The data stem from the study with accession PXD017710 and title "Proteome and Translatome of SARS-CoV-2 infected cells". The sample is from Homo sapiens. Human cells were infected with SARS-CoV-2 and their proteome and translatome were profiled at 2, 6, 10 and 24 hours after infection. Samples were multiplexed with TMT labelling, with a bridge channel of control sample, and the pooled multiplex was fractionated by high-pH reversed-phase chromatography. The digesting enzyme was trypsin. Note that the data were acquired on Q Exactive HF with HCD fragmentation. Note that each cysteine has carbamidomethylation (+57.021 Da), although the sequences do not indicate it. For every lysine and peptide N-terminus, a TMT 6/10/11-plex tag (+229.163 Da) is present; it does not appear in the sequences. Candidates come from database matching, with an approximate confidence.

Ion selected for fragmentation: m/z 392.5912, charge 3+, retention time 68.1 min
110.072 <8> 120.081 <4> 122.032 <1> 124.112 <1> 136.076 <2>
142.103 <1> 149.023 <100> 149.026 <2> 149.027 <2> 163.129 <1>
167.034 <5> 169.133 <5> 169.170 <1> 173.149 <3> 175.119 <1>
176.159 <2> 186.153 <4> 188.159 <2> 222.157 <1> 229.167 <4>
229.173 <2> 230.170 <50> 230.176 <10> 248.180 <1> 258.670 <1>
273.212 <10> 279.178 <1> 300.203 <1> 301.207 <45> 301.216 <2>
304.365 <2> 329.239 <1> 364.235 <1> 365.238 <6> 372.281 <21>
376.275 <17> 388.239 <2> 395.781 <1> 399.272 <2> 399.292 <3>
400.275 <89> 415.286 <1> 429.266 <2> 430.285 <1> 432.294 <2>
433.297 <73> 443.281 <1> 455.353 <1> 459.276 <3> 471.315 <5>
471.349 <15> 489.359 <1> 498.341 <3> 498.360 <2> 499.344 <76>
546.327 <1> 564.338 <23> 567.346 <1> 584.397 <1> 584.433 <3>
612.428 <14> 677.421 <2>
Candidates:
1. AVVLMGK: 0.99
Calculated mass: 1174.7513 Da; Cleavages seen: 6 of 6; Source protein: Large ribosomal subunit protein uL10 (RPLP0, P05388); Position in protein: 51-57; Taxon: Homo sapiens; Neutral mass: 1174.752 Da
Marked peaks:
m/z 230.17: tag ion
m/z 273.21: a1
m/z 301.21: b1
m/z 372.28: a2
m/z 376.28: y1
m/z 400.28: b2
m/z 415.29: y2-H2O
m/z 433.30: y2
m/z 471.35: a3
m/z 499.34: b3
m/z 546.33: y3-H2O
m/z 564.34: y3
m/z 584.43: a4
m/z 612.43: b4
m/z 677.42: y4